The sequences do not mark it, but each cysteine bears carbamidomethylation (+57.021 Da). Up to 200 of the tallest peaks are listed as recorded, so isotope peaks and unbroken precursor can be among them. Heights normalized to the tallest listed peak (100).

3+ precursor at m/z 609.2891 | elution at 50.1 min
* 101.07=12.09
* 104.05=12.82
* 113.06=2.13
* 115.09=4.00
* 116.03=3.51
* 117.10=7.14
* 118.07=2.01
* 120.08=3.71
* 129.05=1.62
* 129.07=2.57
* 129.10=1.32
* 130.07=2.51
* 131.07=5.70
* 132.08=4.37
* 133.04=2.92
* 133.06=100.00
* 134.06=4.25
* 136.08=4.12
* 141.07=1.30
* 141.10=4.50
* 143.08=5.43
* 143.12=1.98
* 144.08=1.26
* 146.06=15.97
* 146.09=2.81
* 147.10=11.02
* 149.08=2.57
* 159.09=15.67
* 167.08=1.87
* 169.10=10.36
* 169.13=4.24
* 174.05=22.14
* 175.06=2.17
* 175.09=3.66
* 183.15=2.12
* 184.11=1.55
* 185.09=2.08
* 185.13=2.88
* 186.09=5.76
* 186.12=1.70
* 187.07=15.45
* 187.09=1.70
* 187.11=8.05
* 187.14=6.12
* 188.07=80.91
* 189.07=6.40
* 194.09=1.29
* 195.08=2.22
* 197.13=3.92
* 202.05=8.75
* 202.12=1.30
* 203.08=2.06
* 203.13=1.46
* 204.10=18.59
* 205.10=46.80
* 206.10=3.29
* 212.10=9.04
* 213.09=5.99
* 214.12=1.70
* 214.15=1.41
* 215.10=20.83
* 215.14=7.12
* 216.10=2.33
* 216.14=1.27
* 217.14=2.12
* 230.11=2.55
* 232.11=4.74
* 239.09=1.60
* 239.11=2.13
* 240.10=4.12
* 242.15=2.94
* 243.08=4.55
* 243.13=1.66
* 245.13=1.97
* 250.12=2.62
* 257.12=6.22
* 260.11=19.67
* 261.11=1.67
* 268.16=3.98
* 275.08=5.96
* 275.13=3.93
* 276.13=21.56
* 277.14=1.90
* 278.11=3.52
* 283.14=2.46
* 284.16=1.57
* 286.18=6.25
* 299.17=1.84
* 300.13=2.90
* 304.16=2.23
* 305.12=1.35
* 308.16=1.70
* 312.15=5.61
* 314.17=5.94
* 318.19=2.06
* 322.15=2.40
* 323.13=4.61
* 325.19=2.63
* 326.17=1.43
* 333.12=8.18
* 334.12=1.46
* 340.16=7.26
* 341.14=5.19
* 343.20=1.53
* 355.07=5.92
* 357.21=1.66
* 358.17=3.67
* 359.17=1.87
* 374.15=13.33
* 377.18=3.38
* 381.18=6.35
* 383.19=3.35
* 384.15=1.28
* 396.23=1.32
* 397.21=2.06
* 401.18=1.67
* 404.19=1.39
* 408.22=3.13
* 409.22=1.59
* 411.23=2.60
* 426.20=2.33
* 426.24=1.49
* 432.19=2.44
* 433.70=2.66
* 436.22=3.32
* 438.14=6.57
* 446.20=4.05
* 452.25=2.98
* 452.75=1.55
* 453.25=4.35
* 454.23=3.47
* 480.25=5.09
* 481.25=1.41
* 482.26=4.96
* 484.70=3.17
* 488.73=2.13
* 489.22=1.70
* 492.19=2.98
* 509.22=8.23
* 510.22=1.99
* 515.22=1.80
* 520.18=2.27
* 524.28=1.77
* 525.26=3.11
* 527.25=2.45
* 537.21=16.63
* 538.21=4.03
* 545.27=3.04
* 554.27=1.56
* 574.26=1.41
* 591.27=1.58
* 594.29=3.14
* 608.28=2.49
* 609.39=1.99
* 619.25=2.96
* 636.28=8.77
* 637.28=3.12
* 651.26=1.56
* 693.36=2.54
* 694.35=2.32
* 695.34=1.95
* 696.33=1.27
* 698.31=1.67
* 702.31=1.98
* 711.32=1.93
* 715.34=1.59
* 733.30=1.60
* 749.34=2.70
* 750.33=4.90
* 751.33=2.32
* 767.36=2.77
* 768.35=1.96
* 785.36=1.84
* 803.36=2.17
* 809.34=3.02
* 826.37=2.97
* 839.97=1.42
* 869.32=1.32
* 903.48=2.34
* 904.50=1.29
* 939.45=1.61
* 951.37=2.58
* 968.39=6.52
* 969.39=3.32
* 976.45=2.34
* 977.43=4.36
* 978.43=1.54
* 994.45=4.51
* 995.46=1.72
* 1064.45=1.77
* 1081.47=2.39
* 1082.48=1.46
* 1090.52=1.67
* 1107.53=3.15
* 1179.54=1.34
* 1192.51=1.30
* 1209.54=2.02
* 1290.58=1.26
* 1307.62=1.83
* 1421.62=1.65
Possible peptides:
1. VCNYVNW[+31.9898]IQQTIAAN	0.90
Modified residues: dioxidation on W7; Formula: C79H120N22O26S; Precursor error: -0.6 ppm; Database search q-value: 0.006; Observed mass: 1824.845 Da; Residues whose order the peaks leave open: V1-C2, Q10-I12
Fragment ions: 133.06 (y1) | 260.11 (b2) | 204.10 (y2) | 537.21 (b4) | 159.09 (imm W) | 187.07 (y2-NH3) | 374.15 (b3) | 101.07 (imm Q) | 636.28 (b5) | 509.22 (a4) | 340.16 (int(QQT-H2O)) | 438.14 (int(CNY)) | 968.39 (b7) | 286.18 (int(TIA)) | 257.12 (y3-H2O) | 186.09 (y2-H2O) | 750.33 (b6) | 232.11 (a2) | 134.06 (y1 M+1) | 136.08 (imm Y) | 446.20 (int(NW[+31.9898]I)) | 268.16 (int(TIA-H2O)) | 275.13 (y3) | 358.17 (int(QQT)) | 116.03 (y1-NH3) | 377.18 (int(NYV)) | 969.39 (b7 M+1) | 637.28 (b5 M+1) | 545.27 (int(VNW[+31.9898]I)) | 619.25 (b5-NH3) | 133.04 (imm C(cam)) | 325.19 (int(QTI-H2O)) | 951.37 (b7-NH3) | 608.28 (a5) | 432.19 (int(VNW[+31.9898])) | 1081.47 (b8) | 751.33 (b6 M+1) | 520.18 (b4-NH3) | 1209.54 (b9) | 510.22 (a4 M+1) | 359.17 (int(QQT) M+1) | 1064.45 (b8-NH3) | 261.11 (b2 M+1) | 357.21 (int(TIAA)) | 1421.62 (b11-NH3) | 343.20 (int(QTI)) | 1082.48 (b8 M+1) | 574.26 (int(NW[+31.9898]IQ)) | 1192.51 (b9-NH3)

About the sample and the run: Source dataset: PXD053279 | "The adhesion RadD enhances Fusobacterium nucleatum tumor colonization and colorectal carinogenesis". The sample analysed here came from Homo sapiens. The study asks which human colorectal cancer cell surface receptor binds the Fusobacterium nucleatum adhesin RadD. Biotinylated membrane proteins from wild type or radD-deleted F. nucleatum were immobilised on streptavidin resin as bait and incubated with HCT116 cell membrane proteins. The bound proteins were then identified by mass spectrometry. Sample details: strain: HCT116 (prey membrane proteins); material: streptavidin pull-down eluate; genotype: wild type F. nucleatum bait; treatment: bait: biotinylated F. nucleatum membrane proteins. The peptides come from proteins digested with trypsin. The spectra come from Q Exactive HF, and fragmentation was by HCD.